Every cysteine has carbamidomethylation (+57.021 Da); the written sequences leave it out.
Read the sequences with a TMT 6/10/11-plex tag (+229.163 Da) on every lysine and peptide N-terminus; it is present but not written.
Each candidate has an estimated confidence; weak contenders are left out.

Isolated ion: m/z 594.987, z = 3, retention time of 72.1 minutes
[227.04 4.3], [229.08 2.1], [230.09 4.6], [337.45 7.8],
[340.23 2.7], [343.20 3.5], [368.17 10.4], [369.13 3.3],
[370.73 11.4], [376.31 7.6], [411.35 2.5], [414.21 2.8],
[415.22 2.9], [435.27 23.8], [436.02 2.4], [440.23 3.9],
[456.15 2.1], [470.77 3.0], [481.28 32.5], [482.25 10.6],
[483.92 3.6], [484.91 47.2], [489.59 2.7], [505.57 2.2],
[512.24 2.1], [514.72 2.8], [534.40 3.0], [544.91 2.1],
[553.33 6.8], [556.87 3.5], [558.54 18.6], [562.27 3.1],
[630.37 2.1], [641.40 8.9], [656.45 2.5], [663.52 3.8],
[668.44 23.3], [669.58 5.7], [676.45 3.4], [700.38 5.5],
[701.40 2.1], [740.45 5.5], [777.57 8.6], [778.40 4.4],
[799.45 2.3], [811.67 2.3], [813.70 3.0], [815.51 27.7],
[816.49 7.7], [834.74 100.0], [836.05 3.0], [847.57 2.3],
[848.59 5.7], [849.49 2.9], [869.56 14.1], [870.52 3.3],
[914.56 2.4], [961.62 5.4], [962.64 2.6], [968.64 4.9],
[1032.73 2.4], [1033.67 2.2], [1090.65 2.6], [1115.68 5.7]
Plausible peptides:
1. ANPEVEVFPIDNLP (99%)
Modifications: only the fixed ones | Calculated mass: 1781.9403 Da | Bonds covered: 9 of 13 | Protein match: Peptidase S9 prolyl oligopeptidase catalytic domain-containing protein (PECAL_2P04240, A0A8J2WVK8) | Location: 696-709 | Neutral mass: 1781.939 Da | Residues the ladder does not order: A1-N2, P3-E4, P9-I10, N12-L13
Peak identities: 343.20 y3, 668.44 y6, 815.51 y7, 914.56 y8, 415.22 b2, 641.40 b4, 740.45 b5, 370.73 b5++, 869.56 b6, 435.27 b6++, 968.64 b7, 484.91 b7++, 1115.68 b8, 558.54 b8++, 663.52 b10++, 834.74 b13++, 553.33 y5-H2O, 669.58 y6 isotope, 816.49 y7 isotope, 870.52 b6 isotope

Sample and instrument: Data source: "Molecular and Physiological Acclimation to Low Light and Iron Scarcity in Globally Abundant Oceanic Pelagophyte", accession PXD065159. Species sampled: Pelagomonas calceolata. Experimental condition: strain: CCMP1756; material: cells; medium: Aquil synthetic seawater; mixed conditions: iron replete, deplete and resupply at high and low light, day and night, plus pooled reference; fraction: 3. Protein digestion was performed with trypsin. Instrument: LTQ Orbitrap Velos, CID. Fragment masses are of low resolution, good to about 0.5 m/z.